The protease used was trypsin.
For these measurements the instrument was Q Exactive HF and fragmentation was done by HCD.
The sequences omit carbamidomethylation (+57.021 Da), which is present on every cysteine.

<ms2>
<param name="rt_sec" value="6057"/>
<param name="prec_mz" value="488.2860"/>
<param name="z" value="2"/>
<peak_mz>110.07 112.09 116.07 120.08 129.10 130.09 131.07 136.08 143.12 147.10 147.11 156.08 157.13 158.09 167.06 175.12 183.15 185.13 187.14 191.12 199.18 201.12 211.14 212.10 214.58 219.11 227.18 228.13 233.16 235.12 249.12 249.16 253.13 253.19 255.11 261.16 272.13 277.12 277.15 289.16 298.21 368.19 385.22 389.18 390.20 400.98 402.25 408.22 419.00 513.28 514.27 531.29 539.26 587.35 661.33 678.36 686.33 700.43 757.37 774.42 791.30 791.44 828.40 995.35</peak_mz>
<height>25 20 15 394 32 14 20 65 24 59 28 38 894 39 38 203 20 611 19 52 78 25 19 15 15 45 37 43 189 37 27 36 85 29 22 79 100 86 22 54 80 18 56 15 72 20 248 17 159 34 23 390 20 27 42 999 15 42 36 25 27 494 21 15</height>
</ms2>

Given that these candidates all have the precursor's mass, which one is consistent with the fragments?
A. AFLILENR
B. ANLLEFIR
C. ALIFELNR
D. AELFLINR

C, i.e. ALIFELNR. How many b and y ions does each candidate match? 4 for A, 1 for B, 8 for C and 3 for D.

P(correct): 0.99
Identified fragments: 112.09 R-NH3 immonium, 120.08 F immonium, 157.13 a2, 158.09 y1-NH3, 175.12 y1, 185.13 b2, 199.18 LI-CO internal, 227.18 LI internal, 228.13 LN internal, 233.16 IF-CO internal, 249.12 FE-CO internal, 261.16 IF internal, 272.13 y2-NH3, 277.12 FE internal, 289.16 y2, 298.21 b3, 385.22 y3-NH3, 390.20 IFE internal, 402.25 y3, 513.28 y4-H2O, 531.29 y4, 661.33 y5-NH3, 678.36 y5, 774.42 y6-NH3, 791.44 y6